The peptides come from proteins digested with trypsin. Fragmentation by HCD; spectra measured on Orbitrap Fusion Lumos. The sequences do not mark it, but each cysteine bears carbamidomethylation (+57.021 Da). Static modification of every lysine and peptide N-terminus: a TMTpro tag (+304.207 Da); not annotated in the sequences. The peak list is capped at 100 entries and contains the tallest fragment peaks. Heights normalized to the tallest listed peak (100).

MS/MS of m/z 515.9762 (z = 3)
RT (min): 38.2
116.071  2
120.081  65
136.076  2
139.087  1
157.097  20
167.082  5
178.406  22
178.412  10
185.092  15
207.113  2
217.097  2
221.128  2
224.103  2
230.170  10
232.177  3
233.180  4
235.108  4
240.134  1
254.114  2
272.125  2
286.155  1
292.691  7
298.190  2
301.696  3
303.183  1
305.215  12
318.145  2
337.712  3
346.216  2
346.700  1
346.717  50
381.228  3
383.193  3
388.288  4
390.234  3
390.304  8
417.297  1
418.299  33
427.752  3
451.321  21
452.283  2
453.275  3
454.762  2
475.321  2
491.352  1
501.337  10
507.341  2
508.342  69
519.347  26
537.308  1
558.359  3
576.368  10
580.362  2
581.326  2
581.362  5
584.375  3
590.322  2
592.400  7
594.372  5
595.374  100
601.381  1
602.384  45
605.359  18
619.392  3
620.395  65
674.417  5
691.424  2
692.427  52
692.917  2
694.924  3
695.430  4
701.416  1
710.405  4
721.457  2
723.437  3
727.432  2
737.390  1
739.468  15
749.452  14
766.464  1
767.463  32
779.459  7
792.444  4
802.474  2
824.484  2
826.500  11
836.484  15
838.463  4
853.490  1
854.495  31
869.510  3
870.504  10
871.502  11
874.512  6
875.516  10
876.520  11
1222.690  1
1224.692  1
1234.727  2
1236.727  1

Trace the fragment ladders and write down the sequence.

The precursor sits at m/z 515.9762 with charge 3+, so the neutral mass is 1544.907 Da.

y ladder, starting at 19.018 for water plus a proton, read from the C-terminus:
y1 451.321: +432.303 = K(+304.21)
y2 508.342: +57.021 = G
y3 595.374: +87.032 = S
y4 692.427: +97.053 = P
y5 779.459: +87.032 = S
Subtracting the last y ion from MH+: 766.46 = a gap, not read here

We read the b series from the N-terminus, starting from a proton (1.007):
b1 418.299: +417.292 = L/I with the terminal +304.21
b2 519.347: +101.048 = T
b3 620.395: +101.048 = T
b4 767.463: +147.068 = F
b5 854.495: +87.032 = S

This spectrum was matched to LTTFSPSGK, which has a computed mass of 1544.906 Da. Caveat: nothing in these steps tells L from I.

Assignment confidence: 0.99
Annotation: y3+ 595.374, y2+ 508.342, imm. F 120.081, b3+ 620.395, y4+ 692.427, y4++ 346.717, b3-H2O+ 602.384, b1+ 418.299, b4+ 767.463, b5+ 854.495, b2+ 519.347, y1+ 451.321, internal-SP-CO 157.097, b5-H2O+ 836.484, a4+ 739.468, internal-SP 185.092, b4-H2O+ 749.452, tag ion 305.215, a5+ 826.500, b2-H2O+ 501.337, a1+ 390.304, y5+ 779.459, a3+ 592.400, y4-H2O+ 674.417, internal-SP-H2O 167.082, internal-FS 235.108, y5++ 390.234, y5-H2O++ 381.228, y4-H2O++ 337.712, internal-SPS-H2O 254.114, internal-FS-H2O 217.097, internal-SPS 272.125, y3++ 298.190, internal-FS-CO 207.113, y6-H2O++ 454.762, a2+ 491.352